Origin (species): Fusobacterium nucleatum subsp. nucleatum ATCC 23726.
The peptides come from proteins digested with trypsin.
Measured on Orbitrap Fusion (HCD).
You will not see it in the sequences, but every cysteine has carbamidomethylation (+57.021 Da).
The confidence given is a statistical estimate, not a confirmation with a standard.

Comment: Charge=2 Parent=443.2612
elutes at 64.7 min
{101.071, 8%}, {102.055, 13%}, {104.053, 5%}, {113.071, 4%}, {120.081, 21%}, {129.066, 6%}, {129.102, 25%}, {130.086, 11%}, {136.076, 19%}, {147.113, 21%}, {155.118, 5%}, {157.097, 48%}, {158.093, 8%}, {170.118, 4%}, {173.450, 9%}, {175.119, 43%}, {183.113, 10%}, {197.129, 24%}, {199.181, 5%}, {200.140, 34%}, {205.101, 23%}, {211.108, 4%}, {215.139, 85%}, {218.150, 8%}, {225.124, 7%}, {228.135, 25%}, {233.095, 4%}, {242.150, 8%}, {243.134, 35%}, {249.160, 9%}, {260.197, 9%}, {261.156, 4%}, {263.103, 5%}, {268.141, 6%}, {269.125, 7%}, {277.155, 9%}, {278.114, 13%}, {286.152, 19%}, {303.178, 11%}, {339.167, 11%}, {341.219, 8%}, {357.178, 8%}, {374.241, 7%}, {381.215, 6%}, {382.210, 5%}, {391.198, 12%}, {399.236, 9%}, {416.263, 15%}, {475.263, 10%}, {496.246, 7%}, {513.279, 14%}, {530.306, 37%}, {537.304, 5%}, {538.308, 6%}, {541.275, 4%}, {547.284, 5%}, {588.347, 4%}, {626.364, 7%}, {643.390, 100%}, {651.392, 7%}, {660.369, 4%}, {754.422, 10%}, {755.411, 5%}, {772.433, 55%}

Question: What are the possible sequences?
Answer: IELNLQR - confident

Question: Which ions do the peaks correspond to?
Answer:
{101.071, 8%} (imm. Q), {102.055, 13%} (imm. E), {104.053, 5%} (n/a), {113.071, 4%} (n/a), {120.081, 21%} (n/a), {129.066, 6%} (n/a), {129.102, 25%} (n/a), {130.086, 11%} (n/a), {136.076, 19%} (n/a), {147.113, 21%} (n/a), {155.118, 5%} (n/a), {157.097, 48%} (n/a), {158.093, 8%} (y1-NH3), {170.118, 4%} (n/a), {173.450, 9%} (n/a), {175.119, 43%} (y1), {183.113, 10%} (n/a), {197.129, 24%} (n/a), {199.181, 5%} (n/a), {200.140, 34%} (int LN-CO), {205.101, 23%} (n/a), {211.108, 4%} (n/a), {215.139, 85%} (a2), {218.150, 8%} (n/a), {225.124, 7%} (b2-H2O), {228.135, 25%} (int LN), {233.095, 4%} (n/a), {242.150, 8%} (int LQ), {243.134, 35%} (b2), {249.160, 9%} (n/a), {260.197, 9%} (n/a), {261.156, 4%} (n/a), {263.103, 5%} (n/a), {268.141, 6%} (n/a), {269.125, 7%} (n/a), {277.155, 9%} (n/a), {278.114, 13%} (n/a), {286.152, 19%} (y2-NH3), {303.178, 11%} (y2), {339.167, 11%} (int ELN-H2O), {341.219, 8%} (int LNL), {357.178, 8%} (int ELN), {374.241, 7%} (n/a), {381.215, 6%} (n/a), {382.210, 5%} (n/a), {391.198, 12%} (n/a), {399.236, 9%} (y3-NH3), {416.263, 15%} (y3), {475.263, 10%} (n/a), {496.246, 7%} (n/a), {513.279, 14%} (y4-NH3), {530.306, 37%} (y4), {537.304, 5%} (n/a), {538.308, 6%} (n/a), {541.275, 4%} (n/a), {547.284, 5%} (n/a), {588.347, 4%} (n/a), {626.364, 7%} (y5-NH3), {643.390, 100%} (y5), {651.392, 7%} (n/a), {660.369, 4%} (n/a), {754.422, 10%} (y6-H2O), {755.411, 5%} (y6-NH3), {772.433, 55%} (y6)

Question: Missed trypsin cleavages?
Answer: The peptide contains none.

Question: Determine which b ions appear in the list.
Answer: b2.

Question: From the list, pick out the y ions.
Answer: y1, y2, y3, y4, y5 and y6.